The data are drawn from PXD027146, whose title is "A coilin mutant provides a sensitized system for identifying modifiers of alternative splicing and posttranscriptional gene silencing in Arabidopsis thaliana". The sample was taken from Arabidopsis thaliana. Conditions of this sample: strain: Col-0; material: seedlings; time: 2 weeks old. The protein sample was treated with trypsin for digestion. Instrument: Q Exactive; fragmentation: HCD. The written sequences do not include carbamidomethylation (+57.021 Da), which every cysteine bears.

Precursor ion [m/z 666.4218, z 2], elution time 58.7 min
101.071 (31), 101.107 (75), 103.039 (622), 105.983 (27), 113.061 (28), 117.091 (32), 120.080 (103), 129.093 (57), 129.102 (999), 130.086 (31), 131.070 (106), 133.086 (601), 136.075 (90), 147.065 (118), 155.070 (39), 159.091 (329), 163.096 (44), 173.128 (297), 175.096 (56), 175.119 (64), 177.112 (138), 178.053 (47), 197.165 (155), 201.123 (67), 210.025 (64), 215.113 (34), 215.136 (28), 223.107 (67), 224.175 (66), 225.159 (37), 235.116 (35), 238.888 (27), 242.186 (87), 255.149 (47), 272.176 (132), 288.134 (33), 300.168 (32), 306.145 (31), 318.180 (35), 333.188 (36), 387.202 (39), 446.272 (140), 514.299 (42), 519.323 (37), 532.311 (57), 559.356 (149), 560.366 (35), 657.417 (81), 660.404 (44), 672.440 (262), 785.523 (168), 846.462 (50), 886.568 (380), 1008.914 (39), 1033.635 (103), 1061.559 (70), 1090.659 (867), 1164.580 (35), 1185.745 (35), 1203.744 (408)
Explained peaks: a1 at 101.11, F immonium at 120.08, y1 at 175.12, y2-NH3 at 215.11, b2-H2O at 224.18, b2-NH3 at 225.16, b2 at 242.19, internal-GFT-H2O at 288.13, internal-GFT at 306.15, internal-LGF at 318.18, y3 at 333.19, b4 at 446.27, y5 at 559.36, parent-H2O^2 at 657.42, b6 at 660.40, y6 at 672.44, y7 at 785.52, b8 at 886.57, y9 at 1033.64, y10 at 1090.66, y11-H2O at 1185.75, y11 at 1203.74
First choice: KLGFTIILLTGR [99%]
Molecular formula: C63H110N16O15; Calculated monoisotopic mass: 1330.8337 Da; Bond coverage: 10 of 11; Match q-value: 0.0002